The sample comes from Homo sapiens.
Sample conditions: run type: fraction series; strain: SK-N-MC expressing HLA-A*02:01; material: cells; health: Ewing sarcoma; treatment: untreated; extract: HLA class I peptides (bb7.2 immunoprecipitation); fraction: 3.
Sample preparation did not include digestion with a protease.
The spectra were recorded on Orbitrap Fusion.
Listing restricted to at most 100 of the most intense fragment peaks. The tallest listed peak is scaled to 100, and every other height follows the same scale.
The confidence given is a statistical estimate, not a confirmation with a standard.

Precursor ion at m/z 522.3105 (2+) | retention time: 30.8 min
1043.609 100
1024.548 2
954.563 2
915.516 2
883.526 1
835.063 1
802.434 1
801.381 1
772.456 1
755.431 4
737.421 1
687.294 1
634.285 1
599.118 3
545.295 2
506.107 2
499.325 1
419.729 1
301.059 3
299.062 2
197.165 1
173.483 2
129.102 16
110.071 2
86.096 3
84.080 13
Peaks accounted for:
- 84.080: imm K-NH3
- 86.096: imm L/I
- 499.325: y5
- 545.295: b5
- 737.421: b7-H2O
- 755.431: b7
- 802.434: y8
- 883.526: b8
- 915.516: y9
- 954.563: b9
- 1043.609: precursor
Best candidate: KLDSTPLKAA - strong
Formula: C46H82N12O15; Share of listed intensity explained: 77%; Protein's organism: Homo sapiens; Residues whose order the peaks leave open: D3-T5, P6-L7